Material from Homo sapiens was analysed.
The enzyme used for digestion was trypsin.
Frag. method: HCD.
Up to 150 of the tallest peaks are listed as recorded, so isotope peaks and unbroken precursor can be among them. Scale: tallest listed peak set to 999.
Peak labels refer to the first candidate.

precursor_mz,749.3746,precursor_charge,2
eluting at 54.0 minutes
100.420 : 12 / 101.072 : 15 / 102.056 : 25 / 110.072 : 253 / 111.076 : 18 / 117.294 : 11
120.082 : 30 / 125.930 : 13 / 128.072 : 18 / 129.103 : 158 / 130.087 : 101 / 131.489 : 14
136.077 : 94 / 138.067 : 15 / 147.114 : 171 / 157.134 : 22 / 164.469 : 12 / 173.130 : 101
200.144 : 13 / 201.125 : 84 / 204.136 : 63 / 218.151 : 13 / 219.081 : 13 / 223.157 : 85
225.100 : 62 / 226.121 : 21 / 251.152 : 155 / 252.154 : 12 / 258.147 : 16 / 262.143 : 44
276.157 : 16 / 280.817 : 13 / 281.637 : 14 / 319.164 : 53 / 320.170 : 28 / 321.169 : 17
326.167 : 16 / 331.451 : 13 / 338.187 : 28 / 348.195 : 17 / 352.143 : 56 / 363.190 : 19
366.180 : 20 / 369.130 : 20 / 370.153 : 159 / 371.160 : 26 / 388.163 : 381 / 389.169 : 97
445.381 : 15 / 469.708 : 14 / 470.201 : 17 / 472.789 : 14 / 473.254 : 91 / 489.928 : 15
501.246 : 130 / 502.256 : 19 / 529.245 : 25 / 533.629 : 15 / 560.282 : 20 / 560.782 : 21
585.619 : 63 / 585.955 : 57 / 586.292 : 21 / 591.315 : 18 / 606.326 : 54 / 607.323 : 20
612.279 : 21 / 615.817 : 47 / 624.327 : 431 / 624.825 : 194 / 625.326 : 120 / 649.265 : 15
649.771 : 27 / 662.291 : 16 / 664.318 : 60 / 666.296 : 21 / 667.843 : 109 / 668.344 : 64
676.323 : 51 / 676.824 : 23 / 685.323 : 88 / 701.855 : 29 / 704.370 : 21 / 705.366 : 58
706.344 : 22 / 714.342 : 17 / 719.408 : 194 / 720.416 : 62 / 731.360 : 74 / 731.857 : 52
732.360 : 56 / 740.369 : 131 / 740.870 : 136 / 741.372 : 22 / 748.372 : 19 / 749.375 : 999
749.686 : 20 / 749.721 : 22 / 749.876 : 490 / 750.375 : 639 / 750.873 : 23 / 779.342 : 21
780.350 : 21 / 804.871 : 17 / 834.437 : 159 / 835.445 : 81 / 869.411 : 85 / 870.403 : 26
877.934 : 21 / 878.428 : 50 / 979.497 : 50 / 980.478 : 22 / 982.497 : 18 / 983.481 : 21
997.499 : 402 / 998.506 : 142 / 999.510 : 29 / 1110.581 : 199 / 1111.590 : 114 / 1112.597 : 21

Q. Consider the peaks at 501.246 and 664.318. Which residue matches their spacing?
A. Difference 163.072, in line with tyrosine (Y) (residue mass 163.063).

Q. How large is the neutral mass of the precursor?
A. Neutral mass = 2 × (m/z − 1.00728) = 1496.735 Da.

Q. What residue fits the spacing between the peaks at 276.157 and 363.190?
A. Subtraction gives 87.033, which matches the residue mass of serine (S) (87.032).

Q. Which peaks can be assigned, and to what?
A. 147.114 y1, 276.157 y2, 363.190 y3, 606.326 y5, 719.408 y6, 834.437 y7, 997.499 y8, 1110.581 y9, 624.327 y10²⁺, 667.843 y11²⁺, 388.163 b3, 501.246 b4, 664.318 b5, 779.342 b6, 676.323 b11²⁺, 129.103 y1-H2O, 130.087 y1-NH3, 258.147 y2-H2O, 979.497 y8-H2O, 980.478 y8-NH3, 615.817 y10-NH3²⁺, 370.153 b3-H2O, 473.254 a4, 740.369 p-H2O²⁺, 740.870 p-NH3²⁺, 749.375 p²⁺, 173.130 int(LS-CO), 201.125 int(LS), 223.157 int(HL-CO), 225.100 int(SH), 251.152 int(HL), 338.187 int(SHL), 529.245 int(HLYD), 102.056 imm(E), 110.072 imm(H), 136.077 imm(Y), 111.076 imm(H)+i, 252.154 int(HL)+i, 371.160 b3-H2O+i, 389.169 b3+i, 624.825 y10²⁺+i, 625.326 y10²⁺+2i, 668.344 y11²⁺+i, 676.824 b11²⁺+i, 720.416 y6+i, 741.372 p-NH3²⁺+i, 749.876 p²⁺+i, 750.375 p²⁺+2i, 750.873 p²⁺+3i, 780.350 b6+i, 835.445 y7+i, 998.506 y8+i, 999.510 y8+2i, 1111.590 y9+i, 1112.597 y9+2i

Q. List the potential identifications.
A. YSHLYDLSRSEK, probability 99%

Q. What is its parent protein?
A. NBAS subunit of NRZ tethering complex (NBAS, A2RRP1), residues 1987 to 1998.

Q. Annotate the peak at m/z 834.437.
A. Assignment for m/z 834.437: y7, i.e. the last 7 residues (DLSRSEK), charge 1+.

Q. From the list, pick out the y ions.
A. y1, y2, y3, y5, y6, y7, y8, y9, y10 and y11.